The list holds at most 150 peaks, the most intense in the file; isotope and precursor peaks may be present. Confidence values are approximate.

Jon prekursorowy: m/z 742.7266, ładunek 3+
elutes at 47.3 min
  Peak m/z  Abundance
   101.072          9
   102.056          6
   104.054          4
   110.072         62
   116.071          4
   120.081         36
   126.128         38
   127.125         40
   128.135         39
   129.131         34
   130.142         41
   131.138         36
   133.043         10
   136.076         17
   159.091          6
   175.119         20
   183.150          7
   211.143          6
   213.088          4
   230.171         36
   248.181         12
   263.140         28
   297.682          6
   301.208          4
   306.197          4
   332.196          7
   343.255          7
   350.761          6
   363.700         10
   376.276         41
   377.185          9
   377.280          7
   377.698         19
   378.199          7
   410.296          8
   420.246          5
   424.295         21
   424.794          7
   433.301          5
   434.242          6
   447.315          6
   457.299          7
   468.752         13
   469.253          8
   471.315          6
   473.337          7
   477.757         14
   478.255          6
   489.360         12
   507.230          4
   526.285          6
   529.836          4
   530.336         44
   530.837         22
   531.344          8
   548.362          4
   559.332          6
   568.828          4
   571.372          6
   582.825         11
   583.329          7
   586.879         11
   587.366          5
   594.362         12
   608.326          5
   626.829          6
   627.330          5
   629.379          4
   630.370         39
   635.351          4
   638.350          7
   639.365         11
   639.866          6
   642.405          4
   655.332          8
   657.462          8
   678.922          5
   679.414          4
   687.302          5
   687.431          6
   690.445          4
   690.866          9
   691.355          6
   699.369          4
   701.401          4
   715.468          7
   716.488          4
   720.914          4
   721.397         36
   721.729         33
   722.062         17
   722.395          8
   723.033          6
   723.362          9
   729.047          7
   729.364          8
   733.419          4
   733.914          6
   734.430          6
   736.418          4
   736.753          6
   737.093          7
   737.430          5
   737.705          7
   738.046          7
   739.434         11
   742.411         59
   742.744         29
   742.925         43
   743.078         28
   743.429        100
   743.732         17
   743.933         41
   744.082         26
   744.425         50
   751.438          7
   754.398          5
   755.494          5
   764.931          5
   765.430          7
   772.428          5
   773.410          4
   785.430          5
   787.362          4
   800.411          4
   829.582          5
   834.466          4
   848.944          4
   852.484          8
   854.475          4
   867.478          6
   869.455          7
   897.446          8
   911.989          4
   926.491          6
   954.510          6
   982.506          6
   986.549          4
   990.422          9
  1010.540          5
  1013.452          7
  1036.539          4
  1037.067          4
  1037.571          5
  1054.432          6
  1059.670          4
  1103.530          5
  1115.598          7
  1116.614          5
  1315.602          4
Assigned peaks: 175.119 (y1); 1054.432 (y9); 350.761 (b2²⁺); 424.295 (b3²⁺); 1059.670 (b5); 530.336 (b5²⁺); 586.879 (b6²⁺); 1315.602 (y12-CH4SO); 721.397 (precursor-CH4SO³⁺); 104.054 (immonium M); 120.081 (immonium F); 230.171 (cleaved tag); 126.128 (tag reporter); 127.125 (tag reporter); 128.135 (tag reporter); 129.131 (tag reporter); 130.142 (tag reporter); 131.138 (tag reporter); 424.794 (b3²⁺ iso1); 530.837 (b5²⁺ iso1); 721.729 (precursor-CH4SO³⁺ iso1); 722.062 (precursor-CH4SO³⁺ iso2); 722.395 (precursor-CH4SO³⁺ iso3)
Call: [TMT6plex]-K[TMT6plex]LFPDLPFGNM[Oxidation]DSDR (prob. 90%)
Molecular formula: C94[13C]8H158N22[15N]2O29S | Calculated monoisotopic mass: 2225.1556 Da | Explained intensity: 29% | Cleavages seen: 5 of 14 | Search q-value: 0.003 | Source protein: Sorting nexin 19 (Snx19, D3ZXB9) | Protein positions: 616-630 | Taxon: Rattus norvegicus | Measured neutral mass: 2225.158 Da | Residues the ladder does not order: K1-L2, P4-D5, P7-D14
Another precursor seems to contribute: [TMT6plex]-GFGFITFTNPEHASDAMR [z=3] - 638.350 (b4); 751.438 (b5); 852.484 (b6); 1013.452 (y9)

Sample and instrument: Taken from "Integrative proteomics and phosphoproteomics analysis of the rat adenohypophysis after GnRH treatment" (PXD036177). The biological source of the sample is Rattus norvegicus. Sample details: material: adenohypophysis; multiplexed conditions: negative control and GnRH (gonadorelin) treated. The proteins were cleaved with trypsin. Fragmentation: HCD; instrument: Q Exactive HF.